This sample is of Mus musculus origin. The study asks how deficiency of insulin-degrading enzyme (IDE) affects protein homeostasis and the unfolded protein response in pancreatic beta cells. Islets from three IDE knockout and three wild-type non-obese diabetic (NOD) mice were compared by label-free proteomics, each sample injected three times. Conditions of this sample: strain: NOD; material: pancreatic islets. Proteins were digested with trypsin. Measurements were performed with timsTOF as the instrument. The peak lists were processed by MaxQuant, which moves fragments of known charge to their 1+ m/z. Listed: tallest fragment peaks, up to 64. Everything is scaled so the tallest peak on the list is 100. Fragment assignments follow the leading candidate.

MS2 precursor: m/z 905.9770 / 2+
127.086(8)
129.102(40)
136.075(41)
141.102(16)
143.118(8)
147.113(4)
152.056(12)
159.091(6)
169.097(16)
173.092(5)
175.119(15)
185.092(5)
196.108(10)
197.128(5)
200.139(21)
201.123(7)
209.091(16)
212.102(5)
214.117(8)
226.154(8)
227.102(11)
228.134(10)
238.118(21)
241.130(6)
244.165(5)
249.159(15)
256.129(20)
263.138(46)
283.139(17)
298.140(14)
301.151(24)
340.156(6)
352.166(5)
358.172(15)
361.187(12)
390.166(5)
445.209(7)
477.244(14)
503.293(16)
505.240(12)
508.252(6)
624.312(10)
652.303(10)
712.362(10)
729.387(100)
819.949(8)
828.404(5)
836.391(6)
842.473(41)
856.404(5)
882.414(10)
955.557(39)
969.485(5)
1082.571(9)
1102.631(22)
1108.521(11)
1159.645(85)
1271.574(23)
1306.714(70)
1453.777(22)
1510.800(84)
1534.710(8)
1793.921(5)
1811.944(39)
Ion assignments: 175.119 is y1; 209.091 is internal-PE-H2O; 227.102 is internal-PE; 283.139 is b2-H2O; 301.151 is b2; 352.166 is internal-GFF; 358.172 is b3; 477.244 is a4; 503.293 is y4; 505.240 is b4; 624.312 is a5; 652.303 is b5; 712.362 is y6-NH3; 729.387 is y6; 819.949 is y14^2; 828.404 is a7; 842.473 is y7; 856.404 is b7; 955.557 is y8; 969.485 is b8; 1082.571 is b9; 1102.631 is y9; 1159.645 is y10; 1306.714 is y11; 1453.777 is y12; 1510.800 is y13
Rank 1: [Carbamidomethyl]-DKGFFGFLLPESQIR (prob. 65%) or D[Carbamidomethyl]KGFFGFLLPESQIR (prob. 20%)
Positional isomers that this scan does not fully resolve.
Neutral mass: 1809.939 Da